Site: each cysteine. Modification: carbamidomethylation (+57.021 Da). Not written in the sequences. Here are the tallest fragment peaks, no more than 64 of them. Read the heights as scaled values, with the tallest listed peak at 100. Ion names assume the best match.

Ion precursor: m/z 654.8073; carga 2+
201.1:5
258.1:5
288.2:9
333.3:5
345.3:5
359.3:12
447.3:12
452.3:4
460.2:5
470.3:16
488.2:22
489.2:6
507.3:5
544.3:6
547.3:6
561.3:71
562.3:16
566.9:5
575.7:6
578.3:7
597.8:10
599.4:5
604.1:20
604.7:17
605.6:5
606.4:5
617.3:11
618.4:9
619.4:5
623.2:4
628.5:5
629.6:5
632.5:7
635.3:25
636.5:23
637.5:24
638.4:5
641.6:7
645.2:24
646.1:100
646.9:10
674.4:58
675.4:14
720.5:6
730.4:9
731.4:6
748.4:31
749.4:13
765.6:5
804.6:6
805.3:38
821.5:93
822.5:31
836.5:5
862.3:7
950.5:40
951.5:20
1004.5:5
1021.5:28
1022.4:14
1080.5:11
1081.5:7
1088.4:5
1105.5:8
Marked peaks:
ion	m/z
y3	333.3
y4	447.3
y5	561.3
y6	674.4
y7	821.5
y8	950.5
y9	1021.5
b3	288.2
b4	359.3
b5	488.2
b6	635.3
b7	748.4
b8	862.3
b10	1105.5
y5-NH3	544.3
y9-NH3	1004.5
b5-H2O	470.3
b6-H2O	617.3
b7-H2O	730.4
b10-NH3	1088.4
a5	460.2
a7	720.5
p-H2O^2	646.1
b5 iso1	489.2
y5 iso1	562.3
y6 iso1	675.4
b7 iso1	749.4
y7 iso1	822.5
y8 iso1	951.5
y9 iso1	1022.4
Proposed sequence: TGEAEFINNEGK
Probability correct: 0.99
Modifications: none
Elemental formula: C55H85N15O22
Monoisotopic mass: 1307.5994 Da
Error: +0.5 ppm
Matched intensity: 69%
Cleavages seen: 8 of 11
Order not fixed by the main ion series: T1-E3, G11-K12

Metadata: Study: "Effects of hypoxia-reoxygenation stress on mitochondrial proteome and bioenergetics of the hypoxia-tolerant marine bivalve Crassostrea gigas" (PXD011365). Taxon: Magallana gigas. Experimental condition: material: gill mitochondria; extract: phosphoprotein-enriched mitochondrial proteins. Digest: trypsin. Fragments were measured at unit resolution, so match them within 0.5 m/z.